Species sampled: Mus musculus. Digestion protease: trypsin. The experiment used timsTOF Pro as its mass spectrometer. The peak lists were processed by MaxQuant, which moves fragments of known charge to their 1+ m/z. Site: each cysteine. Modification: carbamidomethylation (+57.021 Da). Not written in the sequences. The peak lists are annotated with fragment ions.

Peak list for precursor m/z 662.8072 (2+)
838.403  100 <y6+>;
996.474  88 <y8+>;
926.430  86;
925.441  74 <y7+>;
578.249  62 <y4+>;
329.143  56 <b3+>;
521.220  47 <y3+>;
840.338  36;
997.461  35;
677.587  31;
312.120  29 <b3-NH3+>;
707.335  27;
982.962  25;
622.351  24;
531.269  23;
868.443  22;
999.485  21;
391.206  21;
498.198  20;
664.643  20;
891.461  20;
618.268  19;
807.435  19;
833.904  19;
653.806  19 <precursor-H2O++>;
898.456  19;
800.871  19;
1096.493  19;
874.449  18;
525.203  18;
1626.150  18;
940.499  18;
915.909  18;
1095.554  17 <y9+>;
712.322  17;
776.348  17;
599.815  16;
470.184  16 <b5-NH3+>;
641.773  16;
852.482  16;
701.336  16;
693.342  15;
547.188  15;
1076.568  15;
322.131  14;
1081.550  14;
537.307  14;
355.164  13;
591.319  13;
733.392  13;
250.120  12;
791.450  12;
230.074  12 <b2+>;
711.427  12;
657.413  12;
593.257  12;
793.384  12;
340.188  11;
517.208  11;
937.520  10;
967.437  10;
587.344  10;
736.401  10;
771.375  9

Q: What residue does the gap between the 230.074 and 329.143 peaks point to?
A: The spacing of 99.069 matches valine (V), whose residue mass is 99.068.

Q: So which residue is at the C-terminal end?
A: R (arginine).

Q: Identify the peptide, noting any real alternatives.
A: DNVASFIGWCR, 99%